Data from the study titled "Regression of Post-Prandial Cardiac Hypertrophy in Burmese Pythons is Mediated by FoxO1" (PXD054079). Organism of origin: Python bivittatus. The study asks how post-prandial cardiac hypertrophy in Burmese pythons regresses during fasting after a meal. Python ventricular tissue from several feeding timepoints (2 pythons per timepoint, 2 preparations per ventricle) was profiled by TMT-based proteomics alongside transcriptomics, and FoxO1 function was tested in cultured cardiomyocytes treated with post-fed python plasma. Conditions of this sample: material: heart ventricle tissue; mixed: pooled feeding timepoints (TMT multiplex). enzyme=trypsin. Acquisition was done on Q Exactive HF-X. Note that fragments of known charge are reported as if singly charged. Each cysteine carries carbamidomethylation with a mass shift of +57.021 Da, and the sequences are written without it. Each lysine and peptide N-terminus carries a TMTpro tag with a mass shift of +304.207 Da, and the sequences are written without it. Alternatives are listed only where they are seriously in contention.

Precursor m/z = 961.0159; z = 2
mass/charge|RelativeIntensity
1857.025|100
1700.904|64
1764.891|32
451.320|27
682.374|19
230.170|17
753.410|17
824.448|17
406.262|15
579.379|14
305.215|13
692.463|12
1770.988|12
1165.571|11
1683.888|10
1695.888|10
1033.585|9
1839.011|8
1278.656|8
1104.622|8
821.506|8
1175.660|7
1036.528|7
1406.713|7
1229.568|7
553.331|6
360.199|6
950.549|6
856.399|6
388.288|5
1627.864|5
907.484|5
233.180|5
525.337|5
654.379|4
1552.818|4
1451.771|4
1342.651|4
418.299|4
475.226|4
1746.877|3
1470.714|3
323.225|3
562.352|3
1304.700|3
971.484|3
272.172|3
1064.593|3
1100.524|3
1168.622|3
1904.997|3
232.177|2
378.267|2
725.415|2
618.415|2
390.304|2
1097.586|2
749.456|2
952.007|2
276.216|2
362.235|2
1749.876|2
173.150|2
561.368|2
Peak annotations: 305.215: intact tag | 378.267: a1 | 406.262: b1 | 451.320: y1 | 525.337: a2 | 553.331: b2 | 561.368: y2-H2O | 562.352: y2-NH3 | 579.379: y2 | 654.379: a3 | 682.374: b3 | 692.463: y3 | 725.415: a4 | 753.410: b4 | 821.506: y4 | 824.448: b5 | 907.484: b6-CH4SO | 950.549: y5 | 952.007: precursor-H2O(2+) | 971.484: b6 | 1033.585: y6-CH4SO | 1036.528: b7-CH4SO | 1097.586: y6 | 1100.524: b7 | 1104.622: y7-CH4SO | 1165.571: b8-CH4SO | 1168.622: y7 | 1175.660: y8-CH4SO | 1229.568: b8 | 1278.656: b9-CH4SO | 1304.700: y9-CH4SO | 1342.651: b9 | 1406.713: b10-CH4SO | 1451.771: y10-CH4SO | 1470.714: b10
Possible sequences:
- TFEAAM[Oxidation]EELQK, confident, 99%
Formula: C72[13C]14H139N15[15N]4O27S | Calculated mass: 1920.0160 Da | Precursor mass error: +0.7 ppm | Explained intensity: 45% | Bonds covered: 10 of 10 | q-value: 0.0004 | Taxon: Python bivittatus | Precursor neutral mass: 1920.017 Da